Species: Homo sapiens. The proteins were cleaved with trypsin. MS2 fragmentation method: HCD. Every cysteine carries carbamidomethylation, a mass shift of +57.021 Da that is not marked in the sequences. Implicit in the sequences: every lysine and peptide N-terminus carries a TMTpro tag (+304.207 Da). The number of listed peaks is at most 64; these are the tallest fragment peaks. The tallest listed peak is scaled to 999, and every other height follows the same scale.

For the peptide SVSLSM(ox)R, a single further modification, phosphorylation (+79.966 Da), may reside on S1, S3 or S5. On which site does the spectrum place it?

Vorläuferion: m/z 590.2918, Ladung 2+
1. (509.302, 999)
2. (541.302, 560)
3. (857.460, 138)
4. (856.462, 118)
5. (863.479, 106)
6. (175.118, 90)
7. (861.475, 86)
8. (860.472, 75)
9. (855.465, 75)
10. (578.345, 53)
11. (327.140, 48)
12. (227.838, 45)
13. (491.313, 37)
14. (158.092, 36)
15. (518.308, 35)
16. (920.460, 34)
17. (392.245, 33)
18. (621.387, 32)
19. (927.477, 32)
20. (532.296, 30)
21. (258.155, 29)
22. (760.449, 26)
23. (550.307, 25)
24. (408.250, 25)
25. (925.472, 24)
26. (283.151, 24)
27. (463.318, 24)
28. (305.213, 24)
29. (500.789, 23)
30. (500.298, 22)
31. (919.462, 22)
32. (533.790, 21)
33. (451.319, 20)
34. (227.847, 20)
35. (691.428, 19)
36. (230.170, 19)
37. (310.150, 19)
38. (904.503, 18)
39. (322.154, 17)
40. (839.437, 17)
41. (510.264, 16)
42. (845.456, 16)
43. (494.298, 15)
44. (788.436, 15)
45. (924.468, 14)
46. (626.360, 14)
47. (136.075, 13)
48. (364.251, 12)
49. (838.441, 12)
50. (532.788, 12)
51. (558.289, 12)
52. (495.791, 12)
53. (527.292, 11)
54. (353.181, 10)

The signal assigned to b3 at 578.345 and b4 at 691.428 is compatible with S5 and not with S3. Ion evidence (b1 at 392.245, b2 at 491.313 and b3 at 578.345) fits S5, not S1. It is on S5, making the peptide SVSLS(ph)M(ox)R.

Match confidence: 0.99
Interpreted peaks: 541.30 parent-98(2+), 175.12 y1, 578.35 b3, 491.31 b2, 158.09 y1-17, 392.25 b1, 258.16 y2-64, 760.45 b5-98, 463.32 a2, 305.21 cleaved tag, 691.43 b4, 322.15 y2, 364.25 a1, 558.29 parent-64(2+)